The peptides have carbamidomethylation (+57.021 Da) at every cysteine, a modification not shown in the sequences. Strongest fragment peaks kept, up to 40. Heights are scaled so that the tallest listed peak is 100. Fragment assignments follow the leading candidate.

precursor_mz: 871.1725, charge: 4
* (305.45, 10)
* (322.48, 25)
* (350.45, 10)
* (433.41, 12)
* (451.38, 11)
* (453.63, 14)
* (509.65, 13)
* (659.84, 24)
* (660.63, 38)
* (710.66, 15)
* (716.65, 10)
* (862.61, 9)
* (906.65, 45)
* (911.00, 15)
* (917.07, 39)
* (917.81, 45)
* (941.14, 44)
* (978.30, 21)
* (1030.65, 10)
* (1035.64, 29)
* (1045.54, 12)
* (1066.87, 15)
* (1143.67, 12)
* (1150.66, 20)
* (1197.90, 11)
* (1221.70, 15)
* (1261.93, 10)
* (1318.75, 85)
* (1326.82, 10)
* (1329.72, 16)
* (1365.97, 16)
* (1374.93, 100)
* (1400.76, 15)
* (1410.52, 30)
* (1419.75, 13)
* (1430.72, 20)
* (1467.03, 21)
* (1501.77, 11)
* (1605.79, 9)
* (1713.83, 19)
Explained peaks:
  451.38 b3
  710.66 y12++
  906.65 y7
  917.07 y23+++
  1035.64 y8
  1066.87 y18++
  1150.66 y9
  1197.90 y20++
  1221.70 y10
  1261.93 y21++
  1318.75 y11
  1365.97 y23-H2O++
  1374.93 y23++
  1410.52 y24++
  1419.75 y12
  1467.03 y25++
  1605.79 y14
Assignment: WYTVLAPEQFDRQELGETPADEPEKVYDR, almost certain
Precursor mass error: +3.9 ppm
Explained intensity: 54%
Backbone bonds with an ion: 14 of 28
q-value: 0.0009
Observed mass: 3480.661 Da
Order taken from the database: W1-T3, P7-E8, F10-D11, R12-L15, G16-E17, P23-R29

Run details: Conditions of this sample: run type: fraction series; organism: Candidatus Nanohaloarchaeum antarcticus with Halorubrum lacusprofundi (enrichment co-culture); material: cells (whole cell protein extract); extract: SDS-PAGE gel slice, in-gel trypsin digest; fraction: gel slice below 52 kDa. The digesting enzyme was trypsin. The mass spectrometer used for acquisition was Orbitrap Fusion Lumos. Fragment masses are of low resolution, good to about 0.5 m/z.